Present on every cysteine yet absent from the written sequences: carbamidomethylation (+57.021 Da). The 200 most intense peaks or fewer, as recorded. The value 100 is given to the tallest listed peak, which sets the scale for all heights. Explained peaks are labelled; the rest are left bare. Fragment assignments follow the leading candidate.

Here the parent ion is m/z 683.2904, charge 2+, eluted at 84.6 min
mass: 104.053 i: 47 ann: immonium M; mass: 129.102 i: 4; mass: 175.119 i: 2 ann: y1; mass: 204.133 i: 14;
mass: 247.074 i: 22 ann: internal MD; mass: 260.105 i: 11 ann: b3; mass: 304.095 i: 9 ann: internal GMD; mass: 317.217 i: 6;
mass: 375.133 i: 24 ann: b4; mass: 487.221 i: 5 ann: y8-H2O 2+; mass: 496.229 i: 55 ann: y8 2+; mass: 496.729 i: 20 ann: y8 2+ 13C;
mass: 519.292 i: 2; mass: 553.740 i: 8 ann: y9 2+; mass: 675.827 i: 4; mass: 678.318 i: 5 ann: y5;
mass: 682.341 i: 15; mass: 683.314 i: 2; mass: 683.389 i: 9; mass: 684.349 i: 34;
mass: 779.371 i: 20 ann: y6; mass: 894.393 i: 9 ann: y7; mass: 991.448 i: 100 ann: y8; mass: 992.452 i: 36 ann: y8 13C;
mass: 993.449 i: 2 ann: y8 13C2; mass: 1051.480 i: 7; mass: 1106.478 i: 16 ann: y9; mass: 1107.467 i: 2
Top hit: AGMDPDTCELTR
Posterior probability: 99%
Modified residues: only the fixed ones
Formula: C53H88N16O22S2
Calculated monoisotopic mass: 1364.5701 Da
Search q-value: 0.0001
Precursor neutral mass: 1364.566 Da
Residues whose order the peaks leave open: A1-M3, C8-T11

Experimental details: The specimen is from Pseudomonas putida KT2440. Sample conditions: strain: PaW85 (KT2440 isogenic); material: whole cells; genotype: rluA deletion; medium: M9 glucose + casamino acids; time: mid-log phase. The proteins had been digested by trypsin. The data come from LTQ Orbitrap XL.